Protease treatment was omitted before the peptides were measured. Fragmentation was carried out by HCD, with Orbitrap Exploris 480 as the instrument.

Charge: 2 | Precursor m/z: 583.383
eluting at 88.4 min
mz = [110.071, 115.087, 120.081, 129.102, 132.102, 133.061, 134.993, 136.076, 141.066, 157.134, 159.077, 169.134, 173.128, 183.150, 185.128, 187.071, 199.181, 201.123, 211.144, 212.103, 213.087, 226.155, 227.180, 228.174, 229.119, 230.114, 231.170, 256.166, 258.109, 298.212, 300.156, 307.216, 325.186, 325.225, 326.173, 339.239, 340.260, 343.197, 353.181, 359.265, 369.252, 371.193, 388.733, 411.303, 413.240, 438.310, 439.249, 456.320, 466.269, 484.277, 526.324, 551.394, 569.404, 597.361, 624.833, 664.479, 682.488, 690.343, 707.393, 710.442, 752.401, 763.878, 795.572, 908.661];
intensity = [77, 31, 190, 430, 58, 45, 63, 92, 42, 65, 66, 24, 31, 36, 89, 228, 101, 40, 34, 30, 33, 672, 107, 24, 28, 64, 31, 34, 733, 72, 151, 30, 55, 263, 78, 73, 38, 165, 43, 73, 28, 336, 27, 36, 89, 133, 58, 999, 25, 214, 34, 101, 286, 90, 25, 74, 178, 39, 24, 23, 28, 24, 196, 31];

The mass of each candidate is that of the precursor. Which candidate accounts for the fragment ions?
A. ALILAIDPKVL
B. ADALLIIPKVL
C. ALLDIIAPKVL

B: ADALLIIPKVL.

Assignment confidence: very high
What each peak is:
132.10: y1
157.13: internal AL-CO
159.08: a2
183.15: internal IP-CO
185.13: internal AL
187.07: b2
211.14: internal IP
226.16: internal PK
230.11: a3
231.17: y2
258.11: b3
298.21: internal ALL
300.16: internal DAL
325.23: internal PKV
339.24: internal IPK
340.26: internal LLI
343.20: a4
353.18: b4-H2O
359.27: y3
371.19: b4
413.24: internal DALL
438.31: y4-H2O
456.32: y4
466.27: b5-H2O
484.28: b5
569.40: y5
597.36: b6
682.49: y6
710.44: b7
795.57: y7
908.66: y8